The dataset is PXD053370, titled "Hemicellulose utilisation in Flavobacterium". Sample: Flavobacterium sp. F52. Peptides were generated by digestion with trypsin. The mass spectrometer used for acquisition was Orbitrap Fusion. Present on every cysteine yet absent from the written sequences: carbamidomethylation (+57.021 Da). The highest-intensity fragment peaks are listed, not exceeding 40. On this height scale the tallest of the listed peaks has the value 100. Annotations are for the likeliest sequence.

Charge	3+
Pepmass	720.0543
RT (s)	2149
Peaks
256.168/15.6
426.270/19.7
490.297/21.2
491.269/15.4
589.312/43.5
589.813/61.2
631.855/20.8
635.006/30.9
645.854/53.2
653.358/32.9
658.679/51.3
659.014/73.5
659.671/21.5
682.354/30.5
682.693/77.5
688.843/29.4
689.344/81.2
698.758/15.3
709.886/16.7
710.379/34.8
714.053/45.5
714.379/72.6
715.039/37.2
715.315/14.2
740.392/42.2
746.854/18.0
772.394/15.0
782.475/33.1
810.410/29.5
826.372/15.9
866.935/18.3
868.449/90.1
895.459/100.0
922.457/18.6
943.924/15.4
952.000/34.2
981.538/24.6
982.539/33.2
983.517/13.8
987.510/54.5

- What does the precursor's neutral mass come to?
  The value is 2157.141 Da, the product of (m/z − 1.00728) and 3.

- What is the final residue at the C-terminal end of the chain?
  R (arginine).

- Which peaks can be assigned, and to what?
  490.297 [y4]; 653.358 [y5 +Y]; 740.392 [y6 +S]; 868.449 [y7 +Q]; 981.538 [y8 +L]; 491.269 [y8++]; 688.843 [y11++ +EHE]; 810.410 [y13++ +KD]; 866.935 [y14++ +L]; 895.459 [y15++ +G]; 952.000 [y16++ +L]; 987.510 [y17++ +A]; 658.679 [y17+++]; 682.354 [y18+++ +A]; 256.168 [b3 +IAA]; 426.270 [b5 +LG]; 782.475 [b8 +LKD]; 589.312 [b11++ +EHE]; 645.854 [b12++ +L]; 709.886 [b13++ +Q]; 983.517 [b18-H2O++]; 714.053 [p-H2O+++]; 714.379 [p-NH3+++]; 589.813 [b11++ isotope]; 659.014 [y17+++ isotope]

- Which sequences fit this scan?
  IAALGLKDEHELQSYLTTR (prob. 99%)